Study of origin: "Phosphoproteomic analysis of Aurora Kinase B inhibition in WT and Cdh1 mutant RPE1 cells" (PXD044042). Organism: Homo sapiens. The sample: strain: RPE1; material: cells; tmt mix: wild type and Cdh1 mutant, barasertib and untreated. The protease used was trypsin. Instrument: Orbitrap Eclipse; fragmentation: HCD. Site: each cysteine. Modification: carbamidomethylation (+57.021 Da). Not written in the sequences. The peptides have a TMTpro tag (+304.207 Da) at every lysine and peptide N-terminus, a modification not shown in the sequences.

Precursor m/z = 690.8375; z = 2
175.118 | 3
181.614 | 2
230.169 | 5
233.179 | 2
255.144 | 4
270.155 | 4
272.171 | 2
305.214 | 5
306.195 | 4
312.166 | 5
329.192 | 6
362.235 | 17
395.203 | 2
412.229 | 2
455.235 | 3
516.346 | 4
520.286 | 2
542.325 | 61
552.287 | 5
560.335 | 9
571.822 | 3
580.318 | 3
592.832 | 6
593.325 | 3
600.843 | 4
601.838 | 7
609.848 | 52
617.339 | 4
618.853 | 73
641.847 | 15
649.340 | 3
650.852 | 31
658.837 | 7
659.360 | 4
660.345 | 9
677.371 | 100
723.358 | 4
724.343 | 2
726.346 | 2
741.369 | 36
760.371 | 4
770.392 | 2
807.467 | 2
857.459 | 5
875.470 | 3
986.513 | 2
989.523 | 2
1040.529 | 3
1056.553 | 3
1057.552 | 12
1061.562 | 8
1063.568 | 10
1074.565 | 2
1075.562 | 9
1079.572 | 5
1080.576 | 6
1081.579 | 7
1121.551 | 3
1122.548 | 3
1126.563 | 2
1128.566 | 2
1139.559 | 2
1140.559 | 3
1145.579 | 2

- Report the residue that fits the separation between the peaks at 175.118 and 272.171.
  Difference 97.053, in line with proline (P) (residue mass 97.053).

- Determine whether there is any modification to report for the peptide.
  Yes. Modification entry: phosphorylation on T3 and oxidation on M7.

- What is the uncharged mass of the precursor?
  Result 1379.660 Da; calc: (m/z − 1.00728) × 2.

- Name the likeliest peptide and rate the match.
  GPT(+79.97)PPAM(+15.99)GPR
How sure: confident

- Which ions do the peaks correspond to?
  175.118 y1
255.144 y2-NH3
272.171 y2
305.214 tag ion
312.166 y3-NH3
329.192 y3
362.235 b1
412.229 y4-CH4SO
542.325 b3-H3PO4
580.318 y6-CH4SO
641.847 prec-H3PO4 2+
658.837 prec-CH4SO 2+
677.371 y7-CH4SO
724.343 y7-NH3
741.369 y7
807.467 b6-H3PO4

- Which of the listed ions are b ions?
  b1.

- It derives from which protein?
  MAP7 domain-containing protein 1 (MAP7D1, Q3KQU3), residues 95 to 104.

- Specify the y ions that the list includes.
  y1, y2, y3 and y7.